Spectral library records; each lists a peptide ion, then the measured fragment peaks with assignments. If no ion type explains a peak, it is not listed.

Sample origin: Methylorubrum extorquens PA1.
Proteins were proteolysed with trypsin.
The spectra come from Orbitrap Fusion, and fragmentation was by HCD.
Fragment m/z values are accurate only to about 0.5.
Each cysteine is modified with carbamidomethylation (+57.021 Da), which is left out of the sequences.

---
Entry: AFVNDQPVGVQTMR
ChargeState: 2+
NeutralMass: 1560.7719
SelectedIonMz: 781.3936
mz: [120.19,175.17,191.07,219.09,306.14,318.23,407.11,432.28,444.35,535.28,547.22,657.34,691.35,692.40,772.59,887.48,998.58,1015.63]
ab: [20,17,32,70,12,16,15,10,15,21,17,20,47,22,23,100,15,11]
ion: ["immonium F","y1","a2","b2","y2","b3","y3","b4","y8^2","y4","b5","b6-H2O","y6","y6+i","p-H2O^2","y8","y9-NH3","y9"]
Certainty: 99%

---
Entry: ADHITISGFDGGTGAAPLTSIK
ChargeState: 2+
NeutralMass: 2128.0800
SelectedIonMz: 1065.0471
mz: [324.07,347.14,437.21,448.36,508.32,520.34,538.35,633.46,651.39,658.43,720.45,738.41,800.61,1015.41,1016.34,1072.71,1073.83,1391.75,1471.82,1478.70,1591.96,1692.99,1693.93]
ab: [100,16,57,16,21,57,58,56,26,77,26,20,17,57,21,29,21,35,42,46,24,34,17]
ion: ["b3","y3","b4","y4","y11^2","b5-H2O","b5","b6-H2O","b6","y6","b7-H2O","b7","y8","y11","y11+i","y12","y12+i","y15","b16","y16","y17","y18","y18+i"]
Certainty: 99%

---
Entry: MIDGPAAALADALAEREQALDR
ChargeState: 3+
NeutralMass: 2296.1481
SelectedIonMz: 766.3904
mz: [157.16,175.06,202.18,217.17,245.19,399.14,729.69,760.71,786.05,857.35,887.64,892.48,941.42,1083.53]
ab: [28,14,20,100,24,13,18,19,33,38,24,20,53,13]
ion: ["y1-H2O","y1","y3^2","a2","b2","b4-H2O","y13^2","p-H2O^3","y14^2","y16^2","y7","y17^2","y18^2","y21^2"]
Certainty: 99%

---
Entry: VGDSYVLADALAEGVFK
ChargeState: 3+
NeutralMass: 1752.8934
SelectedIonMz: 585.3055
mz: [147.09,157.03,294.12,359.06,403.18,450.21,504.25,522.26,579.34,580.35,617.28,621.31,622.34,650.44,651.38,734.51,763.51,764.46,834.42,920.54,949.56,950.49,973.57,991.49,1020.58]
ab: [6,24,24,7,7,27,14,17,29,6,10,24,6,100,23,12,51,10,11,14,25,10,6,6,26]
ion: ["y1","b2","y2","b4","b8^2","y4","b5-H2O","b5","y5","y5+i","y12^2","b6","b6+i","y6","y6+i","b7","y7","y7+i","y8","b9","y9","y9+i","b10-H2O","b10","y10"]
Certainty: 99%